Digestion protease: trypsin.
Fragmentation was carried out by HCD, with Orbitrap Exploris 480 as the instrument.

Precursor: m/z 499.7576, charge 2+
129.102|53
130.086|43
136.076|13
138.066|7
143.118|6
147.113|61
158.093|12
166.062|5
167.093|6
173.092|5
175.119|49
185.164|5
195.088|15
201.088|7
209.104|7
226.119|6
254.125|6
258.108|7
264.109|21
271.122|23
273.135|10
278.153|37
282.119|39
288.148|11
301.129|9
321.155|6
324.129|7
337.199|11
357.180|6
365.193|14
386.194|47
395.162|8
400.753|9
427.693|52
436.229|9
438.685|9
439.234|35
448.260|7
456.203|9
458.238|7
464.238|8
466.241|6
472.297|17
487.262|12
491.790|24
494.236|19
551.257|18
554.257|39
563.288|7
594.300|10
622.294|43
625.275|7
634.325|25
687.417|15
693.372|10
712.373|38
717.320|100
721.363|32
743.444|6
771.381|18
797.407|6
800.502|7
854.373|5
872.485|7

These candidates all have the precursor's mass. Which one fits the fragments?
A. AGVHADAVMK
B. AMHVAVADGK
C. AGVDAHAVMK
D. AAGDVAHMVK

Select A (AGVHADAVMK).

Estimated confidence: 0.99
Assigned peaks: y1 = 147.113, y1-18 = 129.102, y7^2 = 386.194, b7 = 622.294, y1-17 = 130.086, y2 = 278.153, b8 = 721.363, y6 = 634.325, b6 = 551.257, y7 = 771.381, b4 = 365.193, a4 = 337.199, a8 = 693.372, a7 = 594.300, b5 = 436.229, y9^2 = 464.238, y4 = 448.260, y5 = 563.288, int(HAD) = 324.129, int(ADA) = 258.108